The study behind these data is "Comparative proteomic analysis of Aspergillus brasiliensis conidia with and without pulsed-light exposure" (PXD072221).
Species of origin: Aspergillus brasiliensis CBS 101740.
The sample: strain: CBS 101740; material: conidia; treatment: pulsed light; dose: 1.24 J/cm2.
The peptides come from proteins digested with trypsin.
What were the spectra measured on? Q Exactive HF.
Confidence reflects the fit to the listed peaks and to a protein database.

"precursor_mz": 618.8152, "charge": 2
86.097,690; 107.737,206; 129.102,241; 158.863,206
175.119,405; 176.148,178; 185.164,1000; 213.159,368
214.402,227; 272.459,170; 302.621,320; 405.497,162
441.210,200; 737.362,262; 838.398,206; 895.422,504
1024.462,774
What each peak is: 175.119 is y1 +R; 737.362 is y6; 838.398 is y7 +T; 895.422 is y8 +G; 1024.462 is y9 +E; 213.159 is b2 +IV; 185.164 is a2; 86.097 is Imm-L/I
Match: IVEGTTGEQFR 99%
Calculated monoisotopic mass: 1235.6146 Da; Error: +1.0 ppm; Bond coverage: 5 of 10; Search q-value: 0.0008; Taxon: Aspergillus brasiliensis